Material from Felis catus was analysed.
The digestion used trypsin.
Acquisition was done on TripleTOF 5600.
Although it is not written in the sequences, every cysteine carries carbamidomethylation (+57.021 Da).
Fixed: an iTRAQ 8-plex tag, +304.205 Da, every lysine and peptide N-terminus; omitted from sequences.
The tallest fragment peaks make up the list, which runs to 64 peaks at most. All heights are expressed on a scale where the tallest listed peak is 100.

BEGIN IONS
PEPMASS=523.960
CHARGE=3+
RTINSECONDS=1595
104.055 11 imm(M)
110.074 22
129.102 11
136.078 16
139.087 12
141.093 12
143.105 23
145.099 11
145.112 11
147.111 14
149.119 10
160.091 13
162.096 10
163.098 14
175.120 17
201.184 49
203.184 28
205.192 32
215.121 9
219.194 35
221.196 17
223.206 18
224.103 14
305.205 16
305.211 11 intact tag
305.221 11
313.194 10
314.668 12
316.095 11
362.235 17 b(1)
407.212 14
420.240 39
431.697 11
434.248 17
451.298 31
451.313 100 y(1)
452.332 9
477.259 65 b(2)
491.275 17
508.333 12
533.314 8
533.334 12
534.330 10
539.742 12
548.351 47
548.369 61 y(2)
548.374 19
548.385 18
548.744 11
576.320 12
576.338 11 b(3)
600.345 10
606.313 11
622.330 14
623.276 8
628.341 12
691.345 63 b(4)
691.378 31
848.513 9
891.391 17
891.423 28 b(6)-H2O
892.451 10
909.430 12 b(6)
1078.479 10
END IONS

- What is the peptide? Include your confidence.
  GDVDMSLPK
Conf.: very high, 99%

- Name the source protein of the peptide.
  AHNAK nucleoprotein (AHNAK, A0ABI8ARF9), residues 3597 to 3605.